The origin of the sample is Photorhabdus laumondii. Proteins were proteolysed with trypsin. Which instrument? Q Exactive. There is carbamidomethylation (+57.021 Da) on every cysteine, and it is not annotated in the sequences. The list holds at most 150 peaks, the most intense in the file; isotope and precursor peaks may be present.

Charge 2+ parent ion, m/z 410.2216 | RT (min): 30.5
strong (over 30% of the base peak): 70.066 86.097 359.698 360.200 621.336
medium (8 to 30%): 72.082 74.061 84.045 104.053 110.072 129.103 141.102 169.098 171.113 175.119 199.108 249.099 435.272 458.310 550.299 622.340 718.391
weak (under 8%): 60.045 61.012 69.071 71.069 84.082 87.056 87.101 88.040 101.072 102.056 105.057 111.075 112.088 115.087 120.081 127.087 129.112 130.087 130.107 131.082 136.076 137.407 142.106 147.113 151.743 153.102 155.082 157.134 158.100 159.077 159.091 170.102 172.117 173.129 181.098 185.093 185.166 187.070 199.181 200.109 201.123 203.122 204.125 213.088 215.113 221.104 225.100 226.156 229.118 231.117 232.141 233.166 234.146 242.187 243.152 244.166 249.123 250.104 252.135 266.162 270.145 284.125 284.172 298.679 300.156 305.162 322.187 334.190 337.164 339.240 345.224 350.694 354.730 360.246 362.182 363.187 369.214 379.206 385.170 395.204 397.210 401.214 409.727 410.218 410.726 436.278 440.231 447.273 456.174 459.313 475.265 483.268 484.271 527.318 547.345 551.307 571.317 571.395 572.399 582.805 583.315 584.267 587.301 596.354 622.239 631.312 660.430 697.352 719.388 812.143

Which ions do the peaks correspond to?
175.119 is y1; 322.187 is y2; 435.272 is y3; 550.299 is y4; 621.336 is y5; 718.391 is y6; 359.698 is y6^2+; 199.108 is b2; 270.145 is b3; 385.170 is b4; 305.162 is y2-NH3; 350.694 is y6-H2O^2+; 181.098 is b2-H2O; 252.135 is b3-H2O; 74.061 is a1; 171.113 is a2; 401.214 is precursor-H2O^2+; 410.218 is precursor^2+; 141.102 is PA-CO internal; 159.077 is AD-CO internal; 169.098 is PA internal; 187.070 is AD internal; 201.123 is DL-CO internal; 229.118 is DL internal; 284.125 is PAD internal; 300.156 is ADL internal; 397.210 is PADL internal; 70.066 is imm P; 86.097 is imm L/I; 88.040 is imm D; 112.088 is imm R-NH3; 120.081 is imm F; 129.112 is imm R; 71.069 is imm P isotope; 87.101 is imm L/I isotope; 142.106 is PA-CO internal isotope; 170.102 is PA internal isotope; 172.117 is a2 isotope; 200.109 is b2 isotope; 360.200 is y6^2+ isotope; 410.726 is precursor^2+ isotope; 436.278 is y3 isotope; 551.307 is y4 isotope; 622.340 is y5 isotope; 719.388 is y6 isotope

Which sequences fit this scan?
TPADLFR
Confidence in the match: confident, 99%
Next best: none in contention

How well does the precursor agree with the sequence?
That is an error of 0.0 ppm, since the calculated m/z is 410.2216.

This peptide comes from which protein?
DNA ligase (ligA, Q7MBH2), residues 470 to 476.

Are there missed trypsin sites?
No missed cleavages.